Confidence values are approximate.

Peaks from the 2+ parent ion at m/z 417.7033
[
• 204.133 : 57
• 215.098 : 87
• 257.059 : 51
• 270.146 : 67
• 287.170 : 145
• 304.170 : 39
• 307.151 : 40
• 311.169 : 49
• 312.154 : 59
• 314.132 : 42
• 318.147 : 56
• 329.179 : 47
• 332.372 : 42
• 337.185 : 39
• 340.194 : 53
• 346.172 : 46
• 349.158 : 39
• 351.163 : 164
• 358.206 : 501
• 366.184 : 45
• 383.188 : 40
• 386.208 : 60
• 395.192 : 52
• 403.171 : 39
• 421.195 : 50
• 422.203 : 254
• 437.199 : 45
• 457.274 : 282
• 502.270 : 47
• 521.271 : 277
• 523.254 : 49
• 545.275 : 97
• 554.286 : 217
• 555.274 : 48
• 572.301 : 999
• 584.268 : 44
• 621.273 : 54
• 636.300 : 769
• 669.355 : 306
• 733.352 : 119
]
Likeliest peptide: TPDVAM[Oxidation]GK
Assignment confidence: almost certain
Mods: oxidation on M6
Molecular formula: C34H59N9O13S
Calculated mass: 833.3953 Da
Error: -3.9 ppm
Matched intensity: 75%
Assigned peaks: y2 = 204.133, y3-CH4SO = 287.170, internal PDV = 312.154, b3 = 314.132, internal VAM[Oxidation] = 318.147, y3 = 351.163, y4-CH4SO = 358.206, internal PDVA = 383.188, b4-H2O = 395.192, y4 = 422.203, y5-CH4SO = 457.274, y5 = 521.271, y6-CH4SO = 572.301, y6 = 636.300, y7-CH4SO = 669.355, y7 = 733.352

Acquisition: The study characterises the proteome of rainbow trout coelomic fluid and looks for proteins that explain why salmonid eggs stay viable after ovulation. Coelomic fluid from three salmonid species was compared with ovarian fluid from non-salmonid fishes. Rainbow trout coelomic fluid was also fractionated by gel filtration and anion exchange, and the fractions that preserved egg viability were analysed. Enzymatic digestion was performed using trypsin. MS instrument: timsTOF Pro.